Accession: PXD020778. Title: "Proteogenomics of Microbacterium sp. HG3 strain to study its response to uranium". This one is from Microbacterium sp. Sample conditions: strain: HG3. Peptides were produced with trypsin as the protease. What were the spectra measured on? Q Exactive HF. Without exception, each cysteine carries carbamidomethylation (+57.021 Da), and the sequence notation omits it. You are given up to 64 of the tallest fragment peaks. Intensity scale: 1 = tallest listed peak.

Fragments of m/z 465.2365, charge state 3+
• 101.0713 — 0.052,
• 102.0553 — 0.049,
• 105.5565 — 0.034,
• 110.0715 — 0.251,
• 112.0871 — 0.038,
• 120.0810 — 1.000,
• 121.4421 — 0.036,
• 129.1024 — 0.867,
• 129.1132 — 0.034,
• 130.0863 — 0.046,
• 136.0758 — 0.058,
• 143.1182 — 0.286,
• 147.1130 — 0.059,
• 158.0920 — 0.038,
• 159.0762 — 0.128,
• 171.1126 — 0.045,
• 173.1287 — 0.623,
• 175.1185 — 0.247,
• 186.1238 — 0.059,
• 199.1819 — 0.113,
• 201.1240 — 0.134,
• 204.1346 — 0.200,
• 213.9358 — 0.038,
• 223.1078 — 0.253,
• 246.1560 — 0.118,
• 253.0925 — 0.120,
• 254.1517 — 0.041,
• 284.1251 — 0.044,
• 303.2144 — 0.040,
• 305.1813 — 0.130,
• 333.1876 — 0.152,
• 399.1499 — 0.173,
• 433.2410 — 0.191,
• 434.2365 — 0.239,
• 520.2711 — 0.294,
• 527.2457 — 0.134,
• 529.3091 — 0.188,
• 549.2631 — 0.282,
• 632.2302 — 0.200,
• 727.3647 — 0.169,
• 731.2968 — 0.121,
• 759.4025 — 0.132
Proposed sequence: SLKPGEDFSGATGK
Confidence in the match: very strong
Mods: none; Error: -0.6 ppm; Share of listed intensity explained: 54%; Backbone bonds with an ion: 7 of 13; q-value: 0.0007; Measured neutral mass: 1392.688 Da; Order taken from the database: S1-L2, K3-D7, G10-A11
Peak assignments:
147.1130  y1
204.1346  y2
305.1813  y3
433.2410  y5
520.2711  y6
201.1240  b2
727.3647  b7
129.1024  y1-H2O
130.0863  y1-NH3
186.1238  y2-H2O
173.1287  a2
284.1251  int(PGE)
399.1499  int(PGED)
102.0553  E immonium
120.0810  F immonium